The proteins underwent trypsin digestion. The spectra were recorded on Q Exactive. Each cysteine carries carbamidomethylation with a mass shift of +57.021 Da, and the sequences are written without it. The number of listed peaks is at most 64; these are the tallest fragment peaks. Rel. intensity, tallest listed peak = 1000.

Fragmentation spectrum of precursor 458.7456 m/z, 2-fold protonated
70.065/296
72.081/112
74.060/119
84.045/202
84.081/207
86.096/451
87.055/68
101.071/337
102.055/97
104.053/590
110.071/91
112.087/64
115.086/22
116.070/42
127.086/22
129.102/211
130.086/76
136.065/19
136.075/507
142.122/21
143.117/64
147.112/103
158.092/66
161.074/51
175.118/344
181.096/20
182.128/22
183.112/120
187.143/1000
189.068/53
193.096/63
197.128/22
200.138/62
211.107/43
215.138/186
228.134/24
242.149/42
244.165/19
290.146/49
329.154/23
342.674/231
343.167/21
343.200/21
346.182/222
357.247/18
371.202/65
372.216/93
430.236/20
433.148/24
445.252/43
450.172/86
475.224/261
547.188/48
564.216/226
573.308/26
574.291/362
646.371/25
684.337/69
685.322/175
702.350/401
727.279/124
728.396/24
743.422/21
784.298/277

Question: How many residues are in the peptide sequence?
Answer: The peptide has 8 residues.

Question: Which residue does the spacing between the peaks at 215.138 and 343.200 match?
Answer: Gap: 128.062 | Match: glutamine (Q) | Residue mass: 128.059

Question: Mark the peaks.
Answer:
  175.118 y1
  346.182 y3
  475.224 y4
  574.291 y5
  702.350 y6
  215.138 b2
  343.200 b3
  158.092 y1-NH3
  329.154 y3-NH3
  684.337 y6-H2O
  685.322 y6-NH3
  342.674 y6-H2O^2
  343.167 y6-NH3^2
  197.128 b2-H2O
  74.060 a1
  187.143 a2
  200.138 QV-CO internal
  228.134 QV internal
  242.149 LQ internal
  72.081 V immonium
  84.045 E-H2O immonium
  86.096 L/I immonium
  87.055 N immonium
  101.071 Q immonium
  102.055 E immonium
  112.087 R-NH3 immonium

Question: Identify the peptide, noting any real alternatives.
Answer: TLQVEGNR
Probability correct: 99%

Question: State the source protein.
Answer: small monomeric GTPase (MEDL_8410, A0A8S3QD62), residues 49 to 56; number of other genes with the same peptide: 1.

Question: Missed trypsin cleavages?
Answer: Missed cleavages: none.

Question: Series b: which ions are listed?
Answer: b2 and b3.

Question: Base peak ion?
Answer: That peak, m/z 187.143, is a2: the first 2 residues (TL), charge 1+, minus CO.